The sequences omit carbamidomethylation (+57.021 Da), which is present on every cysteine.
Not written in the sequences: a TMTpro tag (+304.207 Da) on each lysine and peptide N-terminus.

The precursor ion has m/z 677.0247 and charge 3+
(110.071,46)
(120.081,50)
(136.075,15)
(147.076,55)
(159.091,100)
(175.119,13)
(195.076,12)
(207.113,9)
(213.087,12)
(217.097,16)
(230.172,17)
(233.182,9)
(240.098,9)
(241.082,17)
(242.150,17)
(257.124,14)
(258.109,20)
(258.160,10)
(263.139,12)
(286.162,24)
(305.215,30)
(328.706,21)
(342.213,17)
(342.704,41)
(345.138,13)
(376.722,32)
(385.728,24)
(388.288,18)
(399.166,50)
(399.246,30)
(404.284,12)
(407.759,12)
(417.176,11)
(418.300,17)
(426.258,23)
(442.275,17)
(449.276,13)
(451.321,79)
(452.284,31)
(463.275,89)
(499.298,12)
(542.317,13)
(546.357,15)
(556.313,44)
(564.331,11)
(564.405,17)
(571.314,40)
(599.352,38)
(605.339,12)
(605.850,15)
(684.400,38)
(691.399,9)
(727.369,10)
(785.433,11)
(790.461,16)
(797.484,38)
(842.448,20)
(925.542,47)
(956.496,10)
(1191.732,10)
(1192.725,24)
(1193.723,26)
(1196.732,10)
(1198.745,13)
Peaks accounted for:
  159.091 imm. W
  463.275 b5^2
  147.076 y1
  925.542 b5
  110.071 imm. H
  556.313 b6^2
  342.704 b3^2
  571.314 b2
  684.400 b3
  797.484 b4
  399.246 b4^2
  305.215 cleaved tag
  286.162 b2^2
  258.109 y2-17
  242.150 int(LQ)
  442.275 b1
  605.850 b7^2
  257.124 y2-18
  345.138 y3-17
Match: HEILQWVLQTDSQQ
Est. probability: 99%
PTMs: only the fixed ones; Calculated mass: 2028.0601 Da; Explained intensity: 46%; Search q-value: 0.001; Source protein: Leucine-rich repeat-containing protein 59 (LRRC59, Q96AG4); Position in protein: 294-307; Protein's organism: Homo sapiens; Measured neutral mass: 2028.052 Da

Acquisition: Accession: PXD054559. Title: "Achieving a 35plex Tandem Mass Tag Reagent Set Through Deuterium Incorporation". Origin (species): Homo sapiens. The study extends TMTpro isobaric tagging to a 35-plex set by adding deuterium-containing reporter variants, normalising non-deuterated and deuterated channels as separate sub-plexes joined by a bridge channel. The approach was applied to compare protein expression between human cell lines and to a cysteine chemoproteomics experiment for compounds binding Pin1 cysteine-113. Experimental condition: material: cells. Proteolysis: trypsin. Frag. method: HCD.